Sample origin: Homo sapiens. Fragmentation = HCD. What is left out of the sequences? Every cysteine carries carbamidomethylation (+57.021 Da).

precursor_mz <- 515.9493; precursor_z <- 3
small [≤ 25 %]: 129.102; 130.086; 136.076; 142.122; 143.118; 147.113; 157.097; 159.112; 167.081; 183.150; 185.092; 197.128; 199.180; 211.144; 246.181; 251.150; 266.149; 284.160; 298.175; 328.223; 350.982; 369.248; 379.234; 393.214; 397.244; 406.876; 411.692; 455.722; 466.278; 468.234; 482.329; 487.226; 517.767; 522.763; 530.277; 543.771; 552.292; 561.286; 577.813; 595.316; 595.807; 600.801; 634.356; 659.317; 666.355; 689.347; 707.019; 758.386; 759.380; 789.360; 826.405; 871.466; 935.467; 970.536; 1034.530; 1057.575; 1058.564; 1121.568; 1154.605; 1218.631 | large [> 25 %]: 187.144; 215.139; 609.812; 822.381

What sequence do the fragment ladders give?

The precursor, m/z 515.9493 with charge state 3+, has neutral mass 1544.826 Da.

For the y series, read from the C-terminus and start from water plus a proton (19.018):
y1 147.113: +128.095 = K
y2 246.181: +99.068 = V
y3 393.214: +147.033 = M(+15.99)
y4 530.277: +137.063 = H
y5 659.317: +129.040 = E
y6 822.381: +163.064 = Y
y7 935.467: +113.086 = L/I
y8 1034.530: +99.063 = V
y9 1121.568: +87.038 = S
y10 1218.631: +97.063 = P
MH+ minus the last y ion: 327.20 = a gap of unknown composition

The b series is read from the N-terminus and starts from a proton (1.007):
b2 215.139: +214.132 = a gap that may be L/I + T (this step gives no order)
b3 328.223: +113.084 = L/I

Putting the steps together: [214.132 Da]LPSVLYEHM(+15.99)VK. This is not a full sequence. Any L could be I.

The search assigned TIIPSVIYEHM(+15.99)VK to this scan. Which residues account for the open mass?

TI weighs 214.132, for the gap of 214.132.
Total: 1544.827 Da calculated, 1544.826 Da from the precursor.

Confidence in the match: 99%
Interpreted peaks: 147.113 -> y1, 246.181 -> y2, 393.214 -> y3, 530.277 -> y4, 659.317 -> y5, 822.381 -> y6, 411.692 -> y6++, 935.467 -> y7, 468.234 -> y7++, 1034.530 -> y8, 517.767 -> y8++, 1121.568 -> y9, 561.286 -> y9++, 1218.631 -> y10, 609.812 -> y10++, 406.876 -> y10+++, 666.355 -> y11++, 215.139 -> b2, 328.223 -> b3, 129.102 -> y1-H2O, 130.086 -> y1-NH3, 466.278 -> y4-CH4SO, 595.316 -> y5-CH4SO, 758.386 -> y6-CH4SO, 871.466 -> y7-CH4SO, 970.536 -> y8-CH4SO, 577.813 -> y10-CH4SO++, 600.801 -> y10-H2O++, 634.356 -> y11-CH4SO++, 197.128 -> b2-H2O, 187.144 -> a2, 157.097 -> internal PS-CO, 167.081 -> internal PS-H2O, 183.150 -> internal IP-CO, 185.092 -> internal PS, 211.144 -> internal IP, 266.149 -> internal PSV-H2O, 284.160 -> internal PSV, 298.175 -> internal IPS, 397.244 -> internal IPSV, 689.347 -> internal PSVIYE, 136.076 -> imm. Y